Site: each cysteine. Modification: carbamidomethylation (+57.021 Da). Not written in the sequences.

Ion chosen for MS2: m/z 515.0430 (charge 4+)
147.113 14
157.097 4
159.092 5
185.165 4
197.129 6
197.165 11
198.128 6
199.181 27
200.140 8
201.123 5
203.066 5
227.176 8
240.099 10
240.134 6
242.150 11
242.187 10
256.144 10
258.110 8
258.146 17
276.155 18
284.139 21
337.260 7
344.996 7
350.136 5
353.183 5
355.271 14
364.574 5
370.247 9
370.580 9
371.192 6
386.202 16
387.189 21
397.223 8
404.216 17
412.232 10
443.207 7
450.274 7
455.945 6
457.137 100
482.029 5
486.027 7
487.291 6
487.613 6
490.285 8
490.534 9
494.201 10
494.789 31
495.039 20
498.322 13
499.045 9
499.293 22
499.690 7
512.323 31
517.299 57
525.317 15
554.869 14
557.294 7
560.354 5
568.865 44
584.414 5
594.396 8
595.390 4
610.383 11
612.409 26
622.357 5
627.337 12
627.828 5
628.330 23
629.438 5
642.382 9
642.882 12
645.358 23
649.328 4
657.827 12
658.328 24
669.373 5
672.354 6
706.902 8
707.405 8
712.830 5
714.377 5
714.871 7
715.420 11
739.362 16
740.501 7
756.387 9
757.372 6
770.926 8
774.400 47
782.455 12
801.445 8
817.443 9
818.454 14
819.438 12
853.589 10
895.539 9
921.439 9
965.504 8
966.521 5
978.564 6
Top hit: KLIGSIKPWLM[+15.9949]EQLQEK (prob. 99%)
Modifications: oxidation on M11
Calculated monoisotopic mass: 2056.1391 Da
Mass error: +1.8 ppm
Explained intensity: 54%
Cleavages seen: 12 of 16
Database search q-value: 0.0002
Precursor neutral mass: 2056.143 Da
Order taken from the database: K1-L2, G4-I6, P8-W9
Fragment matches: 147.113 [y1], 276.155 [y2], 404.216 [y3], 517.299 [y4], 645.358 [y5], 774.400 [y6], 921.439 [y7], 242.187 [b2], 355.271 [b3], 612.409 [b6], 740.501 [b7], 512.323 [b9^2], 568.865 [b10^2], 642.382 [b11^2], 706.902 [b12^2], 770.926 [b13^2], 258.146 [y2-H2O], 386.202 [y3-H2O], 387.189 [y3-NH3], 499.293 [y4-H2O], 628.330 [y5-NH3], 756.387 [y6-H2O], 757.372 [y6-NH3], 714.377 [y11-H2O^2], 714.871 [y11-NH3^2], 337.260 [b3-H2O], 594.396 [b6-H2O], 560.354 [b10-NH3^2], 584.414 [a6], 499.045 [parent-CH4SO^4], 199.181 [int(LI-CO)], 201.123 [int(SI)], 227.176 [int(LI)], 240.099 [int(EQ-H2O)], 242.150 [int(QL)], 256.144 [int(PW-CO)], 258.110 [int(EQ)], 284.139 [int(PW)], 353.183 [int(EQL-H2O)], 371.192 [int(EQL)], 397.223 [int(PWL)], 412.232 [int(KPW)], 525.317 [int(IKPW)], 159.092 [W immonium], 642.882 [b11^2 13C], 707.405 [b12^2 13C]

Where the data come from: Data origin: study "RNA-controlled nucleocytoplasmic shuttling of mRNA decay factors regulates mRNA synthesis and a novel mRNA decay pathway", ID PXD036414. Species of origin: Saccharomyces cerevisiae. FLAG-tagged Xrn1 interactome affinity purified from yeast, separated by SDS-PAGE, in-gel trypsin digestion, LC-MS/MS on Q Exactive. Sample details: treatment: anti-FLAG pull-down (bait Xrn1-FLAG); extract: SDS-PAGE in-gel tryptic digest. Protein digestion was performed with trypsin. MS2 spectra: HCD, acquired on Q Exactive.